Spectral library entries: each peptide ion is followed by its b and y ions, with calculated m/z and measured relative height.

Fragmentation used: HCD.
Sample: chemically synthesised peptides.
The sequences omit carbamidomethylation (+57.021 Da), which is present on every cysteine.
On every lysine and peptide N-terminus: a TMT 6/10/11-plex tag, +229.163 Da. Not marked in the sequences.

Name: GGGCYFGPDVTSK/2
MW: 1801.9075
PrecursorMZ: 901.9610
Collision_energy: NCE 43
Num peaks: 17
287.192 24 b1
344.213 23 b2
376.276 48 y1
401.235 31 b3
463.308 52 y2
561.265 100 b4
564.355 46 y3
663.424 45 y4
724.329 71 b5
778.451 4 y5
871.397 42 b6
875.504 16 y6
928.418 25 b7
932.525 27 y7
1079.593 9 y8
1140.498 43 b9
1340.614 3 b11

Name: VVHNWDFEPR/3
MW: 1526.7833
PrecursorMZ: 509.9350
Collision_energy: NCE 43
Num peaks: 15
175.119 22 y1
272.172 85 y2
283.187 19 b3(2+)
329.239 69 b1
340.208 15 b4(2+)
401.214 3 y3
428.307 100 b2
433.248 1 b5(2+)
490.761 6 b6(2+)
548.283 30 y4
565.366 18 b3
663.310 15 y5
679.409 4 b4
849.389 6 y6
963.432 3 y7

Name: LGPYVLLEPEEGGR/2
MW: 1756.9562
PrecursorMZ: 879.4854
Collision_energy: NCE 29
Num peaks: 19
175.119 6 y1
289.162 24 y3
343.254 50 b1
400.276 30 b2
418.204 25 y4
644.300 91 y6
660.392 6 b4
759.460 24 b5
773.342 16 y7
872.544 22 b6
886.427 13 y8
985.628 22 b7
999.511 26 y9
1098.579 7 y10
1114.671 100 b8
1340.766 17 b10
1358.695 26 y12
1415.717 69 y13
1469.809 13 b11